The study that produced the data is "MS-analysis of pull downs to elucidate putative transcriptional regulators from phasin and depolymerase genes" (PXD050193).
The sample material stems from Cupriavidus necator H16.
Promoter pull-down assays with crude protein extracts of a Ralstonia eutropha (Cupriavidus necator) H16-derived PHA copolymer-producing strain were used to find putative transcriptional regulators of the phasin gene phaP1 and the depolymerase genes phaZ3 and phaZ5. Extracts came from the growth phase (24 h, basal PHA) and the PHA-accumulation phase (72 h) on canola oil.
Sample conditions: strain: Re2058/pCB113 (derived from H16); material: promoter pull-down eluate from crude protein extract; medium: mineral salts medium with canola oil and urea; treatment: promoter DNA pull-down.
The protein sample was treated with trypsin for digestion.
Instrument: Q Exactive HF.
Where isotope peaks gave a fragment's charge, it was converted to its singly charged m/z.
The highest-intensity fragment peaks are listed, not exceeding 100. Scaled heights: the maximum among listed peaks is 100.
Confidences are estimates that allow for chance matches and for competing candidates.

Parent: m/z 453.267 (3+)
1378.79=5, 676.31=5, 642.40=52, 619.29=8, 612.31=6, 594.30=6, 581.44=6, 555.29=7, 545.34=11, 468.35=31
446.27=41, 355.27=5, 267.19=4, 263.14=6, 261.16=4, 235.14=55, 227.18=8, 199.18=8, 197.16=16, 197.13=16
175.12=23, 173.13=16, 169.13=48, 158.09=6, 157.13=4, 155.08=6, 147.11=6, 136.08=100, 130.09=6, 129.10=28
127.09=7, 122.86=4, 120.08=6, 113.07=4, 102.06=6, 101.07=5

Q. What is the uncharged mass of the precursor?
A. That works out to 1356.779 Da: (m/z − 1.00728) × 3.

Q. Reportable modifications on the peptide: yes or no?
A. Yes. Modification entry: oxidation on M10.

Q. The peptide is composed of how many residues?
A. 13 amino acid residues.

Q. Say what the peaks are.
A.
147.11  y1 +K
261.16  y3 +GG
619.29  y6 +PNM(+15.99)
676.31  y7 +G
355.27  b3 +KLL
468.35  b4 +L
581.44  b5 +I
129.10  y1-H2O
130.09  y1-NH3
555.29  y6-CH4SO
612.31  y7-CH4SO
169.13  b3-H2O++

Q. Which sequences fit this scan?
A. KLLLITGPNM(+15.99)GGK
ID confidence: 99%
Runners-up: none close

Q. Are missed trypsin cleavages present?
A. 1 altogether: after K1.

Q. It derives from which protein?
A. DNA mismatch repair protein MutS (mutS, Q0KCC0), residues 625 to 637.

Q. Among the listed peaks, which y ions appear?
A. y1, y3, y6 and y7.